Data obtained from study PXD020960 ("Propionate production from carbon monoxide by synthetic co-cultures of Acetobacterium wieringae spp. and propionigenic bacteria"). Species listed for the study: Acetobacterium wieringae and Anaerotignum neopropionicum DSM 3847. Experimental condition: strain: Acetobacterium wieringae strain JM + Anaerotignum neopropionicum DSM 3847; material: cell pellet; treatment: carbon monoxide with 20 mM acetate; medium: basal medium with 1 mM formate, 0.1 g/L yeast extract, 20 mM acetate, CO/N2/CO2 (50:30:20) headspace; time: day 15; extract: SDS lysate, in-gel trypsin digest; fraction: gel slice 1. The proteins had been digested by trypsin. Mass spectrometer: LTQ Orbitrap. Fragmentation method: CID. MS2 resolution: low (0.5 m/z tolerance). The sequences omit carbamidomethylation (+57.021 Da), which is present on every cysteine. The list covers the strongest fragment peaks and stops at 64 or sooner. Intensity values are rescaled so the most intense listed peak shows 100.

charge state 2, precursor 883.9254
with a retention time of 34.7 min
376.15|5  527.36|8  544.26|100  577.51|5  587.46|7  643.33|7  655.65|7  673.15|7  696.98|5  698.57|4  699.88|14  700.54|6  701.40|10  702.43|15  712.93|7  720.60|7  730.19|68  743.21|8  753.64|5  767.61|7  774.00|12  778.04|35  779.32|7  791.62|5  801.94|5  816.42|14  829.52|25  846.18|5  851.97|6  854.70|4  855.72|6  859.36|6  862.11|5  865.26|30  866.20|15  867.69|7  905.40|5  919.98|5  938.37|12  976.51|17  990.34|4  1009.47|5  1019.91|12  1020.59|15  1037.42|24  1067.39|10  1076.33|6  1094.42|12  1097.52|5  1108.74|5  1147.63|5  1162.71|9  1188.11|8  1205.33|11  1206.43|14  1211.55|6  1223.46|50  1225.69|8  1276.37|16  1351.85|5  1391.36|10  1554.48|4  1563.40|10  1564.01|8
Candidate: LVYDNGEFVGEPGWGK - confident
PTMs: none
Calculated mass: 1765.8312 Da
Intensity explained: 58%
Source protein: D-hydantoinase (hyuA, A0A136WDC0)
Residues: 429-444
What each peak is:
376.15,b3
544.26,y5
673.15,y6
730.19,y7
778.04,y14^2+
829.52,y8
938.37,b8
976.51,y9
1009.47,a9
1020.59,b9-NH3
1037.42,b9
1076.33,b10-H2O
1094.42,b10
1162.71,y11
1205.33,b11-H2O
1206.43,b11-NH3
1223.46,b11
1276.37,y12
1391.36,y13
1554.48,y14
1563.40,b14